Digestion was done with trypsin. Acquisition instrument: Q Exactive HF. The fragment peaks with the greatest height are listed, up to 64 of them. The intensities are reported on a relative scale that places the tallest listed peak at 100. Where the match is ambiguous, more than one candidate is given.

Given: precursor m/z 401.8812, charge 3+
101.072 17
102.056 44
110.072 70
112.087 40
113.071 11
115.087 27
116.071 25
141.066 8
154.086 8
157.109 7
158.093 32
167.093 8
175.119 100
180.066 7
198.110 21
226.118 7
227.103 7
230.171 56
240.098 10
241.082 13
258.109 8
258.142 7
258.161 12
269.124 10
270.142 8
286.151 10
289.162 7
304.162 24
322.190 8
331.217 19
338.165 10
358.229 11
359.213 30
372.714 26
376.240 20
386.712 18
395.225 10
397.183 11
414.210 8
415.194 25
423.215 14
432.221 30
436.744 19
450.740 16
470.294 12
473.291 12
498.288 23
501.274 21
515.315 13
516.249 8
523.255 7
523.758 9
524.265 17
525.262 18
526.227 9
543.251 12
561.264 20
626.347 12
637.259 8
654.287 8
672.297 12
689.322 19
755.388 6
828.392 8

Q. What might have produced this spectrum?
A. [+229.1629]-ERQEQER
Est. probability: 0.99

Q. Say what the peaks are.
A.
101.072 → Imm-Q
102.056 → Imm-E
112.087 → Imm-R-NH3
157.109 → y1-H2O
158.093 → y1-NH3
175.119 → y1
230.171 → cleaved tag
240.098 → internal-QE-H2O
258.109 → internal-QE
258.161 → b2(2+)
286.151 → y2-H2O
304.162 → y2
322.190 → b3(2+)
331.217 → a1
359.213 → b1
386.712 → b4(2+)
414.210 → y3-H2O
415.194 → y3-NH3
423.215 → y6(2+)
432.221 → y3
450.740 → b5(2+)
498.288 → b2-NH3
515.315 → b2
543.251 → y4-H2O
561.264 → y4
626.347 → b3-NH3
672.297 → y5-NH3
689.322 → y5
755.388 → b4-NH3
828.392 → y6-NH3

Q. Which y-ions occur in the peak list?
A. y1, y2, y3, y4, y5 and y6.